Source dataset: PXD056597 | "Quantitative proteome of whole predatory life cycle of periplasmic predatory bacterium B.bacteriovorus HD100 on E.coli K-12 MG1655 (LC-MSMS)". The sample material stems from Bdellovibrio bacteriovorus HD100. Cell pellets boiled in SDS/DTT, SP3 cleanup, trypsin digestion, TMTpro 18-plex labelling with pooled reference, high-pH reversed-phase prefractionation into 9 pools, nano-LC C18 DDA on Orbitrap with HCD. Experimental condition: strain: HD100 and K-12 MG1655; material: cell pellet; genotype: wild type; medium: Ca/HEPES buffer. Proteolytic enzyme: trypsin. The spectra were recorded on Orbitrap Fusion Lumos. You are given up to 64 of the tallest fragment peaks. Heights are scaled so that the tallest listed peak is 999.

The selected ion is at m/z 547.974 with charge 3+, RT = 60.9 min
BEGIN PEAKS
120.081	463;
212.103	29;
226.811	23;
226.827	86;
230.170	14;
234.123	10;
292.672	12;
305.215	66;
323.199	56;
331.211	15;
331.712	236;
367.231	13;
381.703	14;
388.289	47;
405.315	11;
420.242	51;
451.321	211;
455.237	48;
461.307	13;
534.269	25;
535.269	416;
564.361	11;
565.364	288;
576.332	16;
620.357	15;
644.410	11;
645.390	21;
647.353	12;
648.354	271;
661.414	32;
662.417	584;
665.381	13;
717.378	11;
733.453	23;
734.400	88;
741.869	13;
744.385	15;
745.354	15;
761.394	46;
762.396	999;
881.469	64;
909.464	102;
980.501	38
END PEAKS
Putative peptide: [+304.2071]-DDLNFAPNK[+304.2071]
Confidence: firm, 99%
Elemental formula: C61[13C]14H118N14[15N]4O22
Calculated monoisotopic mass: 1640.9019 Da
Cleavages seen: 8 of 8
Source protein: 3,4-dihydroxy-2-butanone 4-phosphate synthase (ribA, Q6MIV8)
Position in protein: 76-84
Observed mass: 1640.900 Da
Residues the ladder does not order: none
Peak identities: 120.081 = imm(F), 212.103 = internal PN, 305.215 = intact tag, 323.199 = y3-NH3++, 331.712 = y3++, 367.231 = y4++, 420.242 = b1+, 451.321 = y1+, 535.269 = b2+, 565.364 = y2+, 620.357 = a3+, 644.410 = y3-H2O+, 645.390 = y3-NH3+, 648.354 = b3+, 662.417 = y3+, 733.453 = y4+, 734.400 = a4+, 744.385 = b4-H2O+, 762.396 = b4+, 881.469 = a5+, 909.464 = b5+, 980.501 = b6+